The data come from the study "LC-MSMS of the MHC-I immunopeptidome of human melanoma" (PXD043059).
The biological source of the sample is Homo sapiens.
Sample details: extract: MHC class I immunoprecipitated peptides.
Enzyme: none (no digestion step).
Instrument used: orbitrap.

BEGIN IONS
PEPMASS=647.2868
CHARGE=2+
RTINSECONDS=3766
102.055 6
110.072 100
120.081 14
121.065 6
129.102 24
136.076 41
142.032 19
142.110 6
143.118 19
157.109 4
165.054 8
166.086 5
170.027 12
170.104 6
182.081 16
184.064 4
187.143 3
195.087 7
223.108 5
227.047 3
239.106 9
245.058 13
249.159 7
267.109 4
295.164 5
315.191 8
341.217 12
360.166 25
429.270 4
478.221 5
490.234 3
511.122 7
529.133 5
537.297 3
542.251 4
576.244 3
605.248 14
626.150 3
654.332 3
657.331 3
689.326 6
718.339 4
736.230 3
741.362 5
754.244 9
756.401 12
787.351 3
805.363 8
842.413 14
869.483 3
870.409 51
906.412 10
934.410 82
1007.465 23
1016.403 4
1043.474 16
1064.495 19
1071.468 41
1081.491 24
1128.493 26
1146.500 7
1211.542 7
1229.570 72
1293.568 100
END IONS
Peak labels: 166.086 -> y1 | 223.108 -> y2 | 360.166 -> y3 | 576.244 -> y5 | 689.326 -> y6 | 605.248 -> b4 | 718.339 -> b5 | 805.363 -> b6 | 934.410 -> b7 | 1071.468 -> b8 | 1128.493 -> b9 | 654.332 -> b5-CH4SO | 787.351 -> b6-H2O | 870.409 -> b7-CH4SO | 1007.465 -> b8-CH4SO | 1064.495 -> b9-CH4SO | 315.191 -> a2 | 906.412 -> a7 | 1043.474 -> a8 | 1293.568 -> parent | 102.055 -> E immonium | 110.072 -> H immonium | 120.081 -> F immonium
Best candidate: RWM(+15.99)DLSEHGF, 98%
Modified residues: oxidation on M3
Matched intensity: 57%
Bonds covered: 6 of 9
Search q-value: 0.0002
Species: Homo sapiens
Stretches of unproven order: R1-D4